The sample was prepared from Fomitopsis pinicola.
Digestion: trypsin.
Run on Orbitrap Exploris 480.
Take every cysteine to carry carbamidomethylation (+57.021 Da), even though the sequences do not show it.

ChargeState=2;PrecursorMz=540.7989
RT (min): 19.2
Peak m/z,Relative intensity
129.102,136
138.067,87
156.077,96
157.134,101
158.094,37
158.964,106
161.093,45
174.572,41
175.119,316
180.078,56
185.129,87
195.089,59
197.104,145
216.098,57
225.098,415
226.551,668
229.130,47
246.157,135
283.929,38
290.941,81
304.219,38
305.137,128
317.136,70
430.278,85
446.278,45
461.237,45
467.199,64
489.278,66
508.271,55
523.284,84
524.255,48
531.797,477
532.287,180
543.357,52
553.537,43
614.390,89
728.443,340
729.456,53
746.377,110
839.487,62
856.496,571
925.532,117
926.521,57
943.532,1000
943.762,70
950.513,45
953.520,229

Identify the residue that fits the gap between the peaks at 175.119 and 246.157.
The gap is 71.038, which matches alanine (A), residue mass 71.037.

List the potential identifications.
  HSQNALALAR (confidence 0.99)

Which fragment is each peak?
mz,ion
157.134,int. AL-CO
158.094,y_1-NH3
175.119,y_1
185.129,int. AL
197.104,a_2
216.098,int. SQ
225.098,b_2
229.130,y_2-NH3
246.157,y_2
430.278,y_4
467.199,b_4
531.797,precursor-H2O²⁺
532.287,precursor-NH3²⁺
543.357,y_5
614.390,y_6
728.443,y_7
856.496,y_8
925.532,y_9-H2O
943.532,y_9

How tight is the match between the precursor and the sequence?
Computed m/z 540.7991, giving -0.3 ppm error.